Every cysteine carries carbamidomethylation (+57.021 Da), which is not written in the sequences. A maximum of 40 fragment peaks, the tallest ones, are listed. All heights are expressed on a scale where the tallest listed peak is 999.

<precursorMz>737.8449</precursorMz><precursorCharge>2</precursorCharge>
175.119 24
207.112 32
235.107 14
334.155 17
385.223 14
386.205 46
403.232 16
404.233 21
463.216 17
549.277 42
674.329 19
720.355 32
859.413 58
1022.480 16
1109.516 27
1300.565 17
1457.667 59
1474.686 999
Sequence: SFNSYGGGRPYNR 90%
Share of listed intensity explained: 84% | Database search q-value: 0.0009 | Order not fixed by the main ion series: S1-F2, N3-R9, P10-N12
Matched peaks:
- y1, 175.119
- y4, 549.277
- b2, 235.107
- b12, 1300.565
- y8-NH3, 859.413
- y9-NH3, 1022.480
- y10-NH3, 1109.516
- a2, 207.112
- p, 1474.686

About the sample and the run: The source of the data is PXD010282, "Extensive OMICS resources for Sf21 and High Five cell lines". Species listed for the study: Spodoptera frugiperda and Trichoplusia ni. The proteins had been digested by trypsin. These are deconvoluted peaks, so an ion of higher charge, the precursor included, can appear at its 1+ m/z.